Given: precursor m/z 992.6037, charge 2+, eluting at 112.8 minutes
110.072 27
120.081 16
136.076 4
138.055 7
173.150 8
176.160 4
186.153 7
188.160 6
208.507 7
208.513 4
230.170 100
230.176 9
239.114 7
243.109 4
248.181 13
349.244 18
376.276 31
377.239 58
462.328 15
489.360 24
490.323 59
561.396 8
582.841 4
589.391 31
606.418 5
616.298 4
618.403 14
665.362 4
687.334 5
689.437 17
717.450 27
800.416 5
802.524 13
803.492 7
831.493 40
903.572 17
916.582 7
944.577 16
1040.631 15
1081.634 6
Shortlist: {"[+229.1629]-FLVQNIHTLAELK[+229.1629]": 0.99}
PTMs: a TMT 6/10/11-plex tag on the N-terminus and a TMT 6/10/11-plex tag on K13
Elemental formula: C87[13C]8H156N20[15N]2O23
Precursor error: +0.3 ppm
Cleavages seen: 12 of 12
Measured neutral mass: 1983.193 Da
Matched peaks: y1 376.276, y2 489.360, y3 618.403, y4 689.437, y5 802.524, y6 903.572, y7 1040.631, b1 377.239, b2 490.323, b3 589.391, b4 717.450, b5 831.493, b6 944.577, b7 1081.634, b8-H2O^2 582.841, a1 349.244, a2 462.328, a3 561.396, a5 803.492, a6 916.582, internal HT 239.114, internal QN 243.109, H immonium 110.072, F immonium 120.081, whole tag 230.170

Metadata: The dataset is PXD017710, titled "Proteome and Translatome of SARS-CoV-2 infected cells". In terms of species, the sample is from Homo sapiens. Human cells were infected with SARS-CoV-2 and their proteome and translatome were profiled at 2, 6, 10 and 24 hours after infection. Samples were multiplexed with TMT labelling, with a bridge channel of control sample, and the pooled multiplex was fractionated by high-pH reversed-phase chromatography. Sample conditions: run type: fraction series; material: cells; fraction: 8. Proteins were digested with trypsin. Instrument = Q Exactive HF; fragmentation = HCD.